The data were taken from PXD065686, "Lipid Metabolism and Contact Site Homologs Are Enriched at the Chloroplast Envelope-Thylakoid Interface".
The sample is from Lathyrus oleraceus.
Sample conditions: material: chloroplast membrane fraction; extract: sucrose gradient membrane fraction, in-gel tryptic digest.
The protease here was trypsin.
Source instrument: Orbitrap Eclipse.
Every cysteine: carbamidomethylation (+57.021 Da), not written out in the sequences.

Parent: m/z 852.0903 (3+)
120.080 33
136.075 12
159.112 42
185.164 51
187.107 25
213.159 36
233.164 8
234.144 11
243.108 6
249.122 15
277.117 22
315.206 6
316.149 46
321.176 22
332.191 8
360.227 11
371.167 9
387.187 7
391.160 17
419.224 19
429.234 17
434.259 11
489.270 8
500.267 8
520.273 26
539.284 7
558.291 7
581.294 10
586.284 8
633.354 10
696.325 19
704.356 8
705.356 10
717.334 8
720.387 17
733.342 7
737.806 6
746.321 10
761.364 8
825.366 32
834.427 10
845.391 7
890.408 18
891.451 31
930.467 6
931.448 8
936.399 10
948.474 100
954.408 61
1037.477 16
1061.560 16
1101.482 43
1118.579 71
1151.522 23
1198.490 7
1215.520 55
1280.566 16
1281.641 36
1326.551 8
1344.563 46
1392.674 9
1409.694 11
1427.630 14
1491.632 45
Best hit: SVEIAGFAQNQQYGLGGNSLTSGQK (confidence 0.99)
Formula: C109H172N32O39
Theoretical neutral mass: 2553.2459 Da
Matched intensity: 46%
Bond coverage: 17 of 24
Neutral mass: 2553.249 Da
Fragment assignments: imm F = 120.080; imm Y = 136.075; a2 = 159.112; b2 = 187.107; internal QN = 243.108; b3 = 316.149; y3 = 332.191; internal QNQ = 371.167; y4 = 419.224; b4 = 429.234; b5 = 500.267; y5 = 520.273; b6-H2O = 539.284; y6 = 633.354; b7 = 704.356; y14 2+ = 705.356; y7 = 720.387; y8 = 834.427; y9 = 891.451; y10-H2O = 930.467; y10-NH3 = 931.448; y10 = 948.474; y11 = 1061.560; y12 = 1118.579; y13 = 1281.641; y14-NH3 = 1392.674; y14 = 1409.694
Probably mixed in: VLFENFEEDM[+15.9949]LSSK (2+, m/z 852.40): b2 = 213.159; y2 = 234.144; y3 = 321.176; b3 = 360.227; y4 = 434.259; b4 = 489.270; y5 = 581.294; y6 = 696.325; y7 = 825.366; y8 = 954.408; y10 = 1215.520; y11 = 1344.563; y12 = 1491.632